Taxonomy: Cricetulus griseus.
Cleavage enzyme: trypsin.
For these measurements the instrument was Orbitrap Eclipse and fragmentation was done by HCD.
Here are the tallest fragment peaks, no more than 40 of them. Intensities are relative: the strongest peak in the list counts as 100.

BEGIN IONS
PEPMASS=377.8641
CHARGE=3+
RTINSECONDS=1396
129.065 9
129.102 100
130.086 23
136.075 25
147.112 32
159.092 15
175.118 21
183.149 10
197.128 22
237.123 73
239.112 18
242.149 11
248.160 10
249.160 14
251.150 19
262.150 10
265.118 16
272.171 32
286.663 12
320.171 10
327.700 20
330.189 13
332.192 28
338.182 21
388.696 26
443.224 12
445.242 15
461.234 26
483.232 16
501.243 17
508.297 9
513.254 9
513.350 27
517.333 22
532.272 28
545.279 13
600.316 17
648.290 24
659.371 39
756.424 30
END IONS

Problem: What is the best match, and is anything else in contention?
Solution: LHSYVAEGGAK - confident

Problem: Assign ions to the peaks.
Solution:
129.102 → y1-H2O
130.086 → y1-NH3
136.075 → imm. Y
147.112 → y1
251.150 → b2
320.171 → b3-H2O
332.192 → y4
338.182 → b3
388.696 → y8-H2O(2+)
443.224 → y5-H2O
461.234 → y5
483.232 → b4-H2O
501.243 → b4
532.272 → y6
600.316 → b5